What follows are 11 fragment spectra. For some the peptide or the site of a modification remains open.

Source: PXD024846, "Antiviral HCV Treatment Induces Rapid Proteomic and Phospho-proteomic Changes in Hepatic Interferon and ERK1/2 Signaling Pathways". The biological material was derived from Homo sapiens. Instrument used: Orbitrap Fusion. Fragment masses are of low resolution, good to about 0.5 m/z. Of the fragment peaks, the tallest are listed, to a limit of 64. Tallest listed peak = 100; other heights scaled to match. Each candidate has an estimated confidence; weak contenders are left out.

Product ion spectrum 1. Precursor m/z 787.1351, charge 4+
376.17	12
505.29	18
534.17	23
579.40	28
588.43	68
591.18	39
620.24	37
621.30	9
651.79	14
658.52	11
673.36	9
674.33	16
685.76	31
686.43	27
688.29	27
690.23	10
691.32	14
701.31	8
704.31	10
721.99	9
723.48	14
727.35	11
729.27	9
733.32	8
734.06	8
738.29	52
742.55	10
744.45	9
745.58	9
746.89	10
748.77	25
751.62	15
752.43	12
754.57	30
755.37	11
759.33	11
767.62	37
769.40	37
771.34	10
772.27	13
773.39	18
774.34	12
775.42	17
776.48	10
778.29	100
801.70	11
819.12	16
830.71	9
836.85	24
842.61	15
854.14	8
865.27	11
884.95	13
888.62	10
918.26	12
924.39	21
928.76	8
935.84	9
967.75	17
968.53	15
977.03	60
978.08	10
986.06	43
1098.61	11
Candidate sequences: {"[+229.1629]-SFDLGS[+79.9663]PK[+229.1629]PGDETTPQGDSADEK[+229.1629]": 0.80, "[+229.1629]-S[+79.9663]FDLGSPK[+229.1629]PGDETTPQGDSADEK[+229.1629]": 0.20}
Peak labels, assuming the first: {"y1": 376.17, "y2": 505.29, "y9^2+": 588.43, "y3": 620.24, "y3 iso1": 621.30, "y4-H2O": 673.36, "b4-H2O or y4-NH3": 674.33, "b8^2+ or b9-H3PO4^2+": 685.76, "y4": 691.32, "b11-H3PO4^2+": 771.34, "y5": 778.29, "b12^2+": 884.95, "y15^2+": 888.62, "b14-H2O^2+": 977.03, "b14^2+": 986.06, "b16^2+": 1098.61}

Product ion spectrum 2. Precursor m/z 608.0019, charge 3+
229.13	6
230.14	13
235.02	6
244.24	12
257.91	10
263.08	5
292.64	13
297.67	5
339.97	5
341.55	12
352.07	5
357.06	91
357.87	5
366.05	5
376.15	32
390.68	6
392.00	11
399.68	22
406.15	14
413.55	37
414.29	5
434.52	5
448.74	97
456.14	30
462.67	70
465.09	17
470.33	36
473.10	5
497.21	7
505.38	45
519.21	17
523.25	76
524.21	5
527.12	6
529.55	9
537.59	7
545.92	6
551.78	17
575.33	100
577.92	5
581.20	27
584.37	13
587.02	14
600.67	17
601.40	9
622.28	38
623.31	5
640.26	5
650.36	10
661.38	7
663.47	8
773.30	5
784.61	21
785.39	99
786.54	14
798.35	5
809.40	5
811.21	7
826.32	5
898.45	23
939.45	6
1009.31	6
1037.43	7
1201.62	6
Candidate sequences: {"[+229.1629]-RES[+79.9663]ELIYVFK[+229.1629]": 0.99}
Explained intensity: 63%
Peak labels: {"b3-H3PO4^2+": 292.64, "b3^2+": 341.55, "b4-H3PO4^2+": 357.06, "y1": 376.15, "b4^2+": 406.15, "b5-H3PO4^2+": 413.55, "b5^2+": 462.67, "b6-H3PO4^2+": 470.33, "b6^2+": 519.21, "y2": 523.25, "y2 iso1": 524.21, "b7-H3PO4^2+": 551.78, "prec-H3PO4^3+": 575.33, "b3-H3PO4": 584.37, "b7^2+": 600.67, "b8-H3PO4^2+": 601.40, "y3": 622.28, "y3 iso1": 623.31, "b8^2+": 650.36, "y4": 785.39, "y4 iso1": 786.54, "b4": 811.21, "b5-H3PO4": 826.32, "y5": 898.45, "b6-H3PO4": 939.45, "b6": 1037.43, "b8-H3PO4": 1201.62}

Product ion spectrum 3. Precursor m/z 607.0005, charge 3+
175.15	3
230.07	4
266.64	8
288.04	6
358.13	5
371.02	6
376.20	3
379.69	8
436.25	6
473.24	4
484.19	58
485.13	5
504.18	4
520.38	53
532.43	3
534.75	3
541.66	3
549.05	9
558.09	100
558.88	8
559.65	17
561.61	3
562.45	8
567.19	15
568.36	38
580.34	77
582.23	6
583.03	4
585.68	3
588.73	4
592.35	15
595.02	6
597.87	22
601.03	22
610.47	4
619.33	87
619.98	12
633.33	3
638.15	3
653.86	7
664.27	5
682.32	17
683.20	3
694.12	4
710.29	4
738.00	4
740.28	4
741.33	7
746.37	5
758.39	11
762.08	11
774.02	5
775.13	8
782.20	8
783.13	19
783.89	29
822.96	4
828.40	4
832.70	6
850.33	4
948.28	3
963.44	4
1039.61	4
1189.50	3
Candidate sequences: {"[+229.1629]-QGS[+79.9663]PTPALPEK[+229.1629]R": 0.90, "[+229.1629]-QGSPT[+79.9663]PALPEK[+229.1629]R": 0.05}
Explained intensity: 35%
Peak labels, assuming the first: {"y1": 175.15, "b1": 358.13, "b3-H3PO4": 484.19, "b3-H3PO4 iso1": 485.13, "y7^2+": 520.38, "y2": 532.43, "b3": 582.23, "prec-H2O^3+": 601.03, "y9^2+": 619.33, "y10-H3PO4^2+": 653.86, "b5-H3PO4 or y11-H3PO4^2+": 682.32, "y4": 758.39, "b11-H3PO4^2+": 774.02, "b11^2+": 822.96, "y7": 1039.61}

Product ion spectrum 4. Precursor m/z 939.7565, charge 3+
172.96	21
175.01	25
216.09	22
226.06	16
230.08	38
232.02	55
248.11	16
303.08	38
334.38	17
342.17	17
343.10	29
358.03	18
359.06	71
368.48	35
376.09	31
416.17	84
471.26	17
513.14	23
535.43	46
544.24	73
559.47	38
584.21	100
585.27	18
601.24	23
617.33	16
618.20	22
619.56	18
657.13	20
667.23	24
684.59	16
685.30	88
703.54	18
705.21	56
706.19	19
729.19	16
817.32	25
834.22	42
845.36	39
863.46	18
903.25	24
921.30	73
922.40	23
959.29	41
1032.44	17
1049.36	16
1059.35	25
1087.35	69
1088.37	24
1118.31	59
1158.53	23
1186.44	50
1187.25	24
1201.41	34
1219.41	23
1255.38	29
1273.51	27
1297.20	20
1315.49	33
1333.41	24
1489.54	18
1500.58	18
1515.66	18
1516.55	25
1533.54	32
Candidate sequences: {"[+229.1629]-EPQTC[+57.0215]NQVSLNTS[+79.9663]QSESSDLAGR": 0.75, "[+229.1629]-EPQTC[+57.0215]NQVSLNT[+79.9663]SQSESSDLAGR": 0.15, "[+229.1629]-EPQTC[+57.0215]NQVS[+79.9663]LNTSQSESSDLAGR": 0.10}
Peak labels, assuming the first: {"y1": 175.01, "y2": 232.02, "y3": 303.08, "b4^2+": 343.10, "b1": 359.06, "y4": 416.17, "y5-H2O": 513.14, "b7^2+": 544.24, "b3": 584.21, "b3 iso1": 585.27, "y6-NH3": 601.24, "y6": 618.20, "b4-H2O or y13-H3PO4^2+": 667.23, "b4": 685.30, "y7": 705.21, "y7 iso1": 706.19, "y8": 834.22, "b5": 845.36, "y9-H2O": 903.25, "y9": 921.30, "y9 iso1": 922.40, "b6": 959.29, "y10-NH3": 1032.44, "y10": 1049.36, "a7": 1059.35, "b7": 1087.35, "b7 iso1": 1088.37, "b8": 1186.44, "b8 iso1": 1187.25, "b19^2+": 1201.41, "y12-H3PO4": 1219.41, "b9-H2O": 1255.38, "b9": 1273.51, "y13-H3PO4": 1333.41, "b11": 1500.58}

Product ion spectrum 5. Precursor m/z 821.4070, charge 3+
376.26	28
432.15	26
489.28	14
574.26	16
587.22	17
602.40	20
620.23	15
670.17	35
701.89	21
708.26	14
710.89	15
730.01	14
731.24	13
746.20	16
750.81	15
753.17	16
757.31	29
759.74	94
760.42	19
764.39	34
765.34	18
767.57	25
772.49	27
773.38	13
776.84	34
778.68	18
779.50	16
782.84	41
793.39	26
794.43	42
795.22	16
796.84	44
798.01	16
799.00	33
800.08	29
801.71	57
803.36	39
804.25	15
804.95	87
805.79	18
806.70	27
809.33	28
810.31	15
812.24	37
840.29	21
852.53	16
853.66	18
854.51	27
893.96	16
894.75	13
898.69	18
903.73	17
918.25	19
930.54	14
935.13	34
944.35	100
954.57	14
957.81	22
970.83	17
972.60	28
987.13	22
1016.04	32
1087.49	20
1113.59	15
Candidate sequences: no peptide assigned

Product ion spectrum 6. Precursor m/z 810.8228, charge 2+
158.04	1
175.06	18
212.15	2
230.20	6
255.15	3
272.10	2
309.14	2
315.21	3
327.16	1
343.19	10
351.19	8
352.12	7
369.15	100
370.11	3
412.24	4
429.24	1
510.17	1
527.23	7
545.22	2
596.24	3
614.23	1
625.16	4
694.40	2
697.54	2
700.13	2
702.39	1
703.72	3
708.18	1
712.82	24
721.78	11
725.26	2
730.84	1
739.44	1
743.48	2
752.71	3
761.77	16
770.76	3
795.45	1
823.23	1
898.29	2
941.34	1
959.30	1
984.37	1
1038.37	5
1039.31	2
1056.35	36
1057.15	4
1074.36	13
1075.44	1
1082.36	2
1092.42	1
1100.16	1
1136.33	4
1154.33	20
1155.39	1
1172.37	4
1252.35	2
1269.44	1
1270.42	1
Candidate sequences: {"[+229.1629]-IS[+79.9663]DSES[+79.9663]EDPPR": 0.50, "[+229.1629]-IS[+79.9663]DS[+79.9663]ESEDPPR": 0.45}
Peak labels, assuming the first: {"y1": 175.06, "y2-NH3": 255.15, "a1": 315.21, "b1": 343.19, "y3-H2O": 351.19, "y3": 369.15, "y3 iso1": 370.11, "b2-H3PO4": 412.24, "b3-H3PO4": 527.23, "y5-NH3": 596.24, "b4-H3PO4": 614.23, "b3": 625.16, "b4-H2O": 694.40, "b5-H3PO4": 743.48, "prec-H3PO4^2+": 761.77, "y8-H3PO4": 898.29, "b8-H3PO4": 1154.33, "b8-H3PO4 iso1": 1155.39, "b8": 1252.35}

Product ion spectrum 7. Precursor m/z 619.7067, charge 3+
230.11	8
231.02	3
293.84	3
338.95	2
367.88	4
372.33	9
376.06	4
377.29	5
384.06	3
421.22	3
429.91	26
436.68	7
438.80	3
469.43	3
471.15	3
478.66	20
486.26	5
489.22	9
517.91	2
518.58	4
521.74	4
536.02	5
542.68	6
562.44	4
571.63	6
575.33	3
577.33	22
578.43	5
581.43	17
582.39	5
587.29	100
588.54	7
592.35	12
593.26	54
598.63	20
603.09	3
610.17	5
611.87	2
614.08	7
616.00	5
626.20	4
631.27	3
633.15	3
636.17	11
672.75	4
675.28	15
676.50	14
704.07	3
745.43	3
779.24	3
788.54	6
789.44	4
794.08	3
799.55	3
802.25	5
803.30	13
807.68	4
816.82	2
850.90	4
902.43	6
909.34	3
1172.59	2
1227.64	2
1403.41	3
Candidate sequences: {"[+229.1629]-K[+229.1629]SS[+79.9663]DILSVLK[+229.1629]": 0.65, "[+229.1629]-K[+229.1629]S[+79.9663]SDILSVLK[+229.1629]": 0.35}
Peak labels, assuming the first: {"b3-H3PO4^2+": 372.33, "y1": 376.06, "b3^2+": 421.22, "b4-H3PO4^2+": 429.91, "b4^2+": 478.66, "b5-H3PO4^2+": 486.26, "y2": 489.22, "b6-H3PO4^2+": 542.68, "y8^2+": 592.35, "y9^2+ or b8-H3PO4^2+": 636.17, "y4": 675.28, "y5": 788.54, "y5 iso1": 789.44, "y9-H3PO4": 1172.59}

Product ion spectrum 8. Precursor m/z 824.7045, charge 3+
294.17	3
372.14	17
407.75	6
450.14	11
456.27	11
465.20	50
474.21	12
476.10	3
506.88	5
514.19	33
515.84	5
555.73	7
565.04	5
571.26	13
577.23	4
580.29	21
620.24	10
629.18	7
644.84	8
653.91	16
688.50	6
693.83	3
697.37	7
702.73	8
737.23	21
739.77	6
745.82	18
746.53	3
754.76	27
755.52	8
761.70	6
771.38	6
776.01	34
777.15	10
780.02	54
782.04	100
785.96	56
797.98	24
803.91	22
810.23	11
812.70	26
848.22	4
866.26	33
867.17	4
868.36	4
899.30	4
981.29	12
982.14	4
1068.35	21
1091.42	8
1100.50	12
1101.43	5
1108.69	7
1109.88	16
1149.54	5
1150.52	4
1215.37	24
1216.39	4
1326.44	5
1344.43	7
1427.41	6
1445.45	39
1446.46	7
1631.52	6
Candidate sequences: {"[+229.1629]-K[+229.1629]SS[+79.9663]ADTEFSDEC[+57.0215]TTAER": 0.90, "[+229.1629]-K[+229.1629]S[+79.9663]SADTEFSDEC[+57.0215]TTAER": 0.10}
Explained intensity: 49%
Peak labels, assuming the first: {"b1^2+": 294.17, "b3-H3PO4^2+": 372.14, "b4-H3PO4^2+": 407.75, "b5-H3PO4^2+": 465.20, "y4": 476.10, "b5^2+": 514.19, "b6-H3PO4^2+": 515.84, "y5": 577.23, "b7-H3PO4^2+": 580.29, "b7-H2O^2+": 620.24, "b7^2+": 629.18, "b8-H3PO4^2+": 653.91, "b8-H2O^2+": 693.83, "b9-H3PO4^2+": 697.37, "b8^2+": 702.73, "y6": 737.23, "b9^2+": 746.53, "b10-H3PO4^2+": 754.76, "b10^2+": 803.91, "y7-H2O": 848.22, "y7": 866.26, "y7 iso1": 867.17, "b12-H3PO4^2+": 899.30, "y8": 981.29, "y8 iso1": 982.14, "y9": 1068.35, "b16-H3PO4^2+ or a6": 1100.50, "b16^2+": 1149.54, "y10": 1215.37, "y10 iso1": 1216.39, "y11-H2O": 1326.44, "y11": 1344.43, "y12": 1445.45, "y12 iso1": 1446.46, "y14": 1631.52}

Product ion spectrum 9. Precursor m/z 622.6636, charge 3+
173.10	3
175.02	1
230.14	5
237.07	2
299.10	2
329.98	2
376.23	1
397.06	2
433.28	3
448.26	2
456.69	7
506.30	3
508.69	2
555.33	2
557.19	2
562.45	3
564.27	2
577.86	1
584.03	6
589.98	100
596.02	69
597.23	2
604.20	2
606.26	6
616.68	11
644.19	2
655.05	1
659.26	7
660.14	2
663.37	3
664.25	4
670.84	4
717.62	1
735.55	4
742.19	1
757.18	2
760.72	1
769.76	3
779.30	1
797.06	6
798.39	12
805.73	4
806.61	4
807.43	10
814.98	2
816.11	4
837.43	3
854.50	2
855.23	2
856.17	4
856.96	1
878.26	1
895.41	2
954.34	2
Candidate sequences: {"[+229.1629]-S[+79.9663]EESIVPRPEGK[+229.1629]": 0.99}
Explained intensity: 50%
Peak labels: {"y2": 433.28, "y6^2+": 456.69, "y7^2+": 506.30, "b8-H3PO4^2+": 555.33, "y3": 562.45, "prec-H3PO4^3+": 589.98, "y9^2+": 606.26, "prec-H2O^3+": 616.68, "y4": 659.26, "y4 iso1": 660.14, "y10^2+": 670.84, "y11^2+": 735.55, "y5-NH3": 798.39, "b5-H2O": 837.43, "b6": 954.34}

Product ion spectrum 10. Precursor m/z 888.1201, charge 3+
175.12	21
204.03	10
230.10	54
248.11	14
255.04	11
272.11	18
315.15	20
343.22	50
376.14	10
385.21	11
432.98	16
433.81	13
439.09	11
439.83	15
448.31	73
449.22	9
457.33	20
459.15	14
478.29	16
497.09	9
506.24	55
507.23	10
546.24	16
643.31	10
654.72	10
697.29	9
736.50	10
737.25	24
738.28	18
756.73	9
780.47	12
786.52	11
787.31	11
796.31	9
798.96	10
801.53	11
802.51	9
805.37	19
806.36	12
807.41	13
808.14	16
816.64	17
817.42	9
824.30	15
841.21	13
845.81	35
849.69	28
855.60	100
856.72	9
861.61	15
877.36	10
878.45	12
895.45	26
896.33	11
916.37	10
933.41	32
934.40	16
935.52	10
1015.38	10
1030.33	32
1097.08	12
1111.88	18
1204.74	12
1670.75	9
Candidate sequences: {"[+229.1629]-LYPTTQPPEQGLDPTRSS[+79.9663]LPR": 0.45, "[+229.1629]-LYPTTQPPEQGLDPTRS[+79.9663]SLPR": 0.45, "[+229.1629]-LYPTTQPPEQGLDPT[+79.9663]RSSLPR": 0.10}
Peak labels, assuming the first: {"y1": 175.12, "y2-NH3": 255.04, "y2": 272.11, "a1": 315.15, "b1": 343.22, "y3": 385.21, "y8-H3PO4^2+": 448.31, "a2": 478.29, "b2": 506.24, "b2 iso1": 507.23, "y6-H3PO4": 697.29, "b5-H2O": 787.31, "b5": 805.37, "b5 iso1": 806.36, "y15-H3PO4^2+ or y14^2+": 816.64, "prec-H3PO4^3+": 855.60, "y7-H2O": 878.45, "y8-H3PO4": 895.45, "y7": 896.33, "b6-NH3": 916.37, "b6": 933.41}

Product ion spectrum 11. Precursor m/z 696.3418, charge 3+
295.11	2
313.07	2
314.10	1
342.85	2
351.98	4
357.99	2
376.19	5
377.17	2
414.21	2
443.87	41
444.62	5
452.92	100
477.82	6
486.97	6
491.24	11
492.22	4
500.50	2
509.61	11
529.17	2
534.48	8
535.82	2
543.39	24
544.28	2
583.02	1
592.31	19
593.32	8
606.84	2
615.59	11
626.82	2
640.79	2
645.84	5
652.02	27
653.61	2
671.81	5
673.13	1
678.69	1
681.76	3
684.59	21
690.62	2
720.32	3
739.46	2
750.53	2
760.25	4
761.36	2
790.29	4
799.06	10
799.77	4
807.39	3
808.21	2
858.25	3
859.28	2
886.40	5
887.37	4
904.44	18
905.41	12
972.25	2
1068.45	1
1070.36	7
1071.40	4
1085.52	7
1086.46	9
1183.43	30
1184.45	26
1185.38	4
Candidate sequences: {"[+229.1629]-LTS[+79.9663]SC[+57.0215]PDLPSQTDK[+229.1629]": 0.50, "[+229.1629]-LTSS[+79.9663]C[+57.0215]PDLPSQTDK[+229.1629]": 0.40, "[+229.1629]-LT[+79.9663]SSC[+57.0215]PDLPSQTDK[+229.1629]": 0.10}
Peak labels, assuming the first: {"y1": 376.19, "y6^2+": 452.92, "y2": 491.24, "y2 iso1": 492.22, "y7^2+": 509.61, "b7^2+": 535.82, "b8-H3PO4^2+": 543.39, "y3": 592.31, "y3 iso1": 593.32, "y9^2+": 615.59, "b9^2+": 640.79, "b10^2+": 684.59, "y4": 720.32, "b5-H3PO4": 760.25, "b5-H3PO4 iso1": 761.36, "b12^2+": 799.06, "y5": 807.39, "y5 iso1": 808.21, "b5": 858.25, "y6-H2O": 886.40, "y6": 904.44, "y6 iso1": 905.41, "b7": 1070.36, "b7 iso1": 1071.40, "b8-H3PO4": 1085.52, "b8": 1183.43, "b8 iso1": 1184.45}